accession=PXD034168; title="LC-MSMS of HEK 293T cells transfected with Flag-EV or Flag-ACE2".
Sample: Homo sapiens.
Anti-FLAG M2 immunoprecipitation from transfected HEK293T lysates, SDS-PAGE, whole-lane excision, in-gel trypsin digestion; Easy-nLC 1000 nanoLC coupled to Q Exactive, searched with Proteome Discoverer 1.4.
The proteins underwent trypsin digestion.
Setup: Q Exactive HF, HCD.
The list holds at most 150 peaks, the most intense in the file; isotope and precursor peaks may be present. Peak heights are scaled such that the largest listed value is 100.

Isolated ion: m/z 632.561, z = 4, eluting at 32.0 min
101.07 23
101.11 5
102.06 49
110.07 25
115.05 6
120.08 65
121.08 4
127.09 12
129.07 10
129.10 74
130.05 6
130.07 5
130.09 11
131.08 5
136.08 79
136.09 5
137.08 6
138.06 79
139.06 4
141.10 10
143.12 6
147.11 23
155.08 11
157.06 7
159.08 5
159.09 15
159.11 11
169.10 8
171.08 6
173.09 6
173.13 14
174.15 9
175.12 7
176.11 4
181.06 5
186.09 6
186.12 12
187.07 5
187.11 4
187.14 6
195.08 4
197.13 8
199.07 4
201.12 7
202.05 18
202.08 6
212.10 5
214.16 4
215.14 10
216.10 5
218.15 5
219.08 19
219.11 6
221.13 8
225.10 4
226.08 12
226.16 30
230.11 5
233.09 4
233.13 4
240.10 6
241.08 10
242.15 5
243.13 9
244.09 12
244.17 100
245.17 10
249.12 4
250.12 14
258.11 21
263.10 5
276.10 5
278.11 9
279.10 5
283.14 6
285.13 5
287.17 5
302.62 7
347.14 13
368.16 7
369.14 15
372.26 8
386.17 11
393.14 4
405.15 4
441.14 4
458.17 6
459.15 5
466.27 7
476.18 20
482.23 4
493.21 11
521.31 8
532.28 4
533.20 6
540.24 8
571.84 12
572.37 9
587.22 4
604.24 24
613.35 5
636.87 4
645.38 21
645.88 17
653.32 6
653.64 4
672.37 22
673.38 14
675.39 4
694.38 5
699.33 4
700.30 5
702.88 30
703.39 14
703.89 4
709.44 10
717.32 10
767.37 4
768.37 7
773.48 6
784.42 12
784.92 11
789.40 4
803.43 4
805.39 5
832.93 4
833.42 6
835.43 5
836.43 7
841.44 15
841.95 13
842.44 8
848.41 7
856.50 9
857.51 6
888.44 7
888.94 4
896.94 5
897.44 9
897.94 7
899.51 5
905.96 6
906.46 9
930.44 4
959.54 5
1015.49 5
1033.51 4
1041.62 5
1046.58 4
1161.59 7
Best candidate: AM[Oxidation]QEQLENYDFTK[Carbamidomethyl]FHSLKPK
Confidence: 0.90
Monoisotopic mass: 2526.2213 Da
Bonds covered: 17 of 19
Taxon: Homo sapiens
Neutral mass: 2526.215 Da
Order not shown by the fragments: A1-M2, S16-L17
Peak labels: 147.11 is y1 +K, 244.17 is y2 +P, 372.26 is y3 +K, 572.37 is y5 +SL, 709.44 is y6 +H, 856.50 is y7 +F, 1041.62 is y8 +K[Carbamidomethyl], 521.31 is y8++, 571.84 is y9++ +T, 645.38 is y10++ +F, 702.88 is y11++ +D, 784.42 is y12++ +Y, 841.44 is y13++ +N, 905.96 is y14++ +E, 219.08 is b2 +AM[Oxidation], 347.14 is b3 +Q, 476.18 is b4 +E, 604.24 is b5 +Q, 717.32 is b6 +L, 129.10 is y1-H2O, 130.09 is y1-NH3, 226.16 is y2-H2O, 636.87 is y10-NH3++, 694.38 is y11-NH3++, 832.93 is y13-NH3++, 896.94 is y14-H2O++, 897.44 is y14-NH3++, 155.08 is b2-CH4SO, 283.14 is b3-CH4SO, 458.17 is b4-H2O, 459.15 is b4-NH3, 540.24 is b5-CH4SO, 587.22 is b5-NH3, 700.30 is b6-NH3, 173.13 is int. SL-CO, 201.12 is int. SL, 214.16 is int. QL-CO, 215.14 is int. LE-CO, 216.10 is int. EN-CO, 221.13 is int. FT-CO, 225.10 is int. HS, 226.08 is int. EN-H2O, 230.11 is int. QE-CO, 240.10 is int. QE-H2O, 242.15 is int. QL, 243.13 is int. LE, 244.09 is int. EN, 249.12 is int. FT, 250.12 is int. NY-CO, 258.11 is int. QE, 263.10 is int. DF, 276.10 is int. M[Oxidation]Q, 278.11 is int. NY, 279.10 is int. YD, 285.13 is int. FH, 287.17 is int. TK[Carbamidomethyl], 368.16 is int. QEQ-H2O, 386.17 is int. QEQ, 393.14 is int. NYD, 405.15 is int. M[Oxidation]QE, 466.27 is int. HSLK, 533.20 is int. M[Oxidation]QEQ, 101.07 is Q immonium, 101.11 is K immonium, 102.06 is E immonium, 110.07 is H immonium, 120.08 is F immonium, 136.08 is Y immonium, 121.08 is F immonium 13C, 137.08 is Y immonium 13C, 245.17 is y2 13C, 645.88 is y10++ 13C, 703.39 is y11++ 13C, 703.89 is y11++ 13C2, 784.92 is y12++ 13C, 833.42 is y13-NH3++ 13C, 897.94 is y14-NH3++ 13C, 906.46 is y14++ 13C